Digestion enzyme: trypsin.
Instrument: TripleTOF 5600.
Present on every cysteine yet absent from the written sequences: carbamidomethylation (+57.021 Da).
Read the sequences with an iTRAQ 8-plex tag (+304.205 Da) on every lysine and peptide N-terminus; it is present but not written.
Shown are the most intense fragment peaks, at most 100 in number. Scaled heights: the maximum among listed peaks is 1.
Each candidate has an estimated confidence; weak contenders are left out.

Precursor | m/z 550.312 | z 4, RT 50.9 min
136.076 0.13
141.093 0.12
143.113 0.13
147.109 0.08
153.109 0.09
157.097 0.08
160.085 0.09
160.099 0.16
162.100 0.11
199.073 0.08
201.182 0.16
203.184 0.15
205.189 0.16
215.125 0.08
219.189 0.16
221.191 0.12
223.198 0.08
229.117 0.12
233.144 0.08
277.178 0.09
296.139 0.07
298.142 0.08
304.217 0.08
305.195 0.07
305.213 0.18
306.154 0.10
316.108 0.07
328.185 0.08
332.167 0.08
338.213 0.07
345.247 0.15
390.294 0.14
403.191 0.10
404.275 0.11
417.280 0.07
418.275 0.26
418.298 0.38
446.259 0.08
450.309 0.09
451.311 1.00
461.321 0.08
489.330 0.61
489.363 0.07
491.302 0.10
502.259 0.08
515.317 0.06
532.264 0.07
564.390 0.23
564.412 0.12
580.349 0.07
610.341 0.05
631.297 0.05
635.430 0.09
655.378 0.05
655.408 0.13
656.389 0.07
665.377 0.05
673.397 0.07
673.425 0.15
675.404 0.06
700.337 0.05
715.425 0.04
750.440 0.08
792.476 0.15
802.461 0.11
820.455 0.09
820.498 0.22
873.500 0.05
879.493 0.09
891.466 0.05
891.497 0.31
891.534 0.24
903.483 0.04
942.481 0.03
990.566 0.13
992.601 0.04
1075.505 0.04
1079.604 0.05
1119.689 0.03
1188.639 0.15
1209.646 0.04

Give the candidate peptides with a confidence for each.
IAPSFAVESIEDALK (99%)

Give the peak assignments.
mz,ion
451.311,y1
489.330,b2
418.298,b1
891.534,b6
820.498,b5
305.213,tag ion
1188.639,b9-H2O
673.425,b4
390.294,a1
655.408,b4-H2O
564.412,y2
802.461,b5-H2O
635.430,y3
879.493,y5
873.500,b6-H2O
1079.604,y7
992.601,y6

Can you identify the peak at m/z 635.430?
What appears at m/z 635.430 is y3, namely the last 3 residues (ALK), charge 1+.